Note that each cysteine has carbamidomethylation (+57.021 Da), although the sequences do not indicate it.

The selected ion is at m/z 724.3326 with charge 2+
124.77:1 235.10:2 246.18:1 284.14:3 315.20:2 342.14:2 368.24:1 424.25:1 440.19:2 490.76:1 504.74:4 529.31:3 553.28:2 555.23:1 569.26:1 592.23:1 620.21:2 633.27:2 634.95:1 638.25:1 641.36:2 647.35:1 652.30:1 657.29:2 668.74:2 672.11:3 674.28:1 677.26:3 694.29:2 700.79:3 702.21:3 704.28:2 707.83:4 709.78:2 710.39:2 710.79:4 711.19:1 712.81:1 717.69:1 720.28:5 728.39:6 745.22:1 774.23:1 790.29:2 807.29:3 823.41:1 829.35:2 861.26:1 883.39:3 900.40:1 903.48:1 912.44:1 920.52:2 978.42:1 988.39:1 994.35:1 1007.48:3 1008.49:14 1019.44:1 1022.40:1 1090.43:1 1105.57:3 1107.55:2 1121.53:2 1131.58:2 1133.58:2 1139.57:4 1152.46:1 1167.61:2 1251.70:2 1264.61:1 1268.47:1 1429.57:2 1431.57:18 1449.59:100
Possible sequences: {"LGTAQGLSPLNDDM(ox)": "60%"}
Precursor neutral mass: 1446.651 Da
Annotated peaks: 720.28 = y6 | 641.36 = b7 | 728.39 = b8 | 1167.61 = b12 | 790.29 = y7-NH3 | 710.39 = b8-H2O | 920.52 = b10-H2O | 1264.61 = b13-H2O

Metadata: Source species: Periconia digitata. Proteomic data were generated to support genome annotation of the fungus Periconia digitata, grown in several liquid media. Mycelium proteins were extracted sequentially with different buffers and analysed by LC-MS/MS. Recorded for this sample: strain: Y3 (CNCM I-4278); material: mycelium. The proteins underwent trypsin digestion. Run on timsTOF Pro.